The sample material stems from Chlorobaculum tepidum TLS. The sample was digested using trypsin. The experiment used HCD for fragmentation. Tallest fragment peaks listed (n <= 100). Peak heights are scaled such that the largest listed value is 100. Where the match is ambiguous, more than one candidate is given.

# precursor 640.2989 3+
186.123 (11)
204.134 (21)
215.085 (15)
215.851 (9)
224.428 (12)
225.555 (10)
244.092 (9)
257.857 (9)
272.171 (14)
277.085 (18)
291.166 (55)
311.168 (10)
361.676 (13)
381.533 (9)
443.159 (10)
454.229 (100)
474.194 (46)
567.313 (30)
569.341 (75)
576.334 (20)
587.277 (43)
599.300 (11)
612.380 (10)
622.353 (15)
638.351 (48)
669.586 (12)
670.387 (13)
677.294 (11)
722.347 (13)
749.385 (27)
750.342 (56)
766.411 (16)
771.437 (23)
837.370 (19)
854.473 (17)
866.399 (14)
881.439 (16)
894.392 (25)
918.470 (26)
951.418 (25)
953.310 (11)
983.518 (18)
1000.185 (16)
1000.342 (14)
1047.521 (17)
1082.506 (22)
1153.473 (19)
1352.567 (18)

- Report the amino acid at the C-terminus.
  Lysine [K].

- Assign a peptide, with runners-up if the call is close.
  {"SDRDIYSGGSDQAIYSGK": "high, 99%"}

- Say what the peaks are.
  186.123: y2-H2O | 204.134: y2 | 244.092: internal DQ | 291.166: y3 | 311.168: y6-NH3 2+ | 454.229: y4 | 474.194: b4 | 567.313: y5 | 587.277: b5 | 638.351: y6 | 722.347: a6 | 749.385: y7-NH3 | 750.342: b6 | 766.411: y7 | 837.370: b7 | 866.399: a8 | 881.439: y8 | 894.392: b8 | 951.418: b9 | 1082.506: y11 | 1153.473: b11 | 1352.567: b13

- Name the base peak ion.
  Peak at m/z 454.229, assigned y4: the last 4 residues (YSGK), charge 1+.

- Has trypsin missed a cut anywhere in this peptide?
  No cut occurred after R3, so the count is 1.

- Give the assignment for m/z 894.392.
  m/z 894.392 corresponds to b8, i.e. the first 8 residues (SDRDIYSG), charge 1+.